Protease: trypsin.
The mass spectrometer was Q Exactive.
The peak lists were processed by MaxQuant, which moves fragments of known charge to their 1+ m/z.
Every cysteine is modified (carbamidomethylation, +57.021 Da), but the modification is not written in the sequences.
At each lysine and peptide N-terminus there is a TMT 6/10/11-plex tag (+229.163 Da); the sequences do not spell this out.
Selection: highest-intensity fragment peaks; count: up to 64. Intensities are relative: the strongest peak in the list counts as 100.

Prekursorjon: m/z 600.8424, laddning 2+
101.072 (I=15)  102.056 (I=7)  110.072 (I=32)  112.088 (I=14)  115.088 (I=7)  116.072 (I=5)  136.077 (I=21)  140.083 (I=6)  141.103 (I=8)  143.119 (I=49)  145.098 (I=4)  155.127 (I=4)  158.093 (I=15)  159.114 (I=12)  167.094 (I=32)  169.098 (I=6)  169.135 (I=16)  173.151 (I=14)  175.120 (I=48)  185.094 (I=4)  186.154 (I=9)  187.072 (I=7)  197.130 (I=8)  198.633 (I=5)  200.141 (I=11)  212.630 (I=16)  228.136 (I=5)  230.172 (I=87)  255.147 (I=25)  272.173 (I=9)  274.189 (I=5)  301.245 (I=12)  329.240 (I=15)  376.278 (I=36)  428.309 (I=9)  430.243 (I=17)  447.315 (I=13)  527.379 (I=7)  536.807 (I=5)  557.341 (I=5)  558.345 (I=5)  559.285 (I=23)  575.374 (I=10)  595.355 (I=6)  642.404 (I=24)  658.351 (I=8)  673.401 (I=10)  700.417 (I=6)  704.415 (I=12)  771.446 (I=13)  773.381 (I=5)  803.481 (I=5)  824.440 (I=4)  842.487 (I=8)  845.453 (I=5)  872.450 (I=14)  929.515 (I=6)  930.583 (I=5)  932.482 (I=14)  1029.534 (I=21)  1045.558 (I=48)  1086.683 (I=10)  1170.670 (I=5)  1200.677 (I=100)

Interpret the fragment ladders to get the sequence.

The precursor ion (m/z 600.8424, charge 2+) has a neutral mass of 1199.670 Da.

The y series is read from the C-terminus and starts from water plus a proton (19.018):
y1 175.120: +156.102 = R
y2 272.173: +97.053 = P
y4 430.243: +158.070 = a gap (could be A + S, or G + T, in either order)
y5 559.285: +129.042 = E
y7 773.381: +214.096 = a gap (could be D + V, in either order)
y8 872.450: +99.069 = V
From the last y ion to the intact peptide (MH+): 328.23 = V with the terminal +229.16

We read the b series from the N-terminus, starting from a proton (1.007):
b1 329.240: +328.233 = V with the terminal +229.16
b2 428.309: +99.069 = V
b3 527.379: +99.070 = V
b4 642.404: +115.025 = D
b5 771.446: +129.042 = E
b6 842.487: +71.041 = A
b7 929.515: +87.028 = S
The whole peptide (MH+ - H2O) lies 253.15 above the last b ion, matching a gap (could be P + R, in either order)

The matched peptide is VVVDEASPR, calculated mass 1199.671 Da.

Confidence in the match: confident, 99%
Matched peaks: imm. E 102.056; imm. R-NH3 112.088; y1-NH3+ 158.093; y1+ 175.120; tag ion 230.172; y2-NH3+ 255.147; y2+ 272.173; a1+ 301.245; b1+ 329.240; b2+ 428.309; y4+ 430.243; b3+ 527.379; y5+ 559.285; b4+ 642.404; b5+ 771.446; y7+ 773.381; b6+ 842.487; y8+ 872.450; b7+ 929.515; precursor+ 1200.677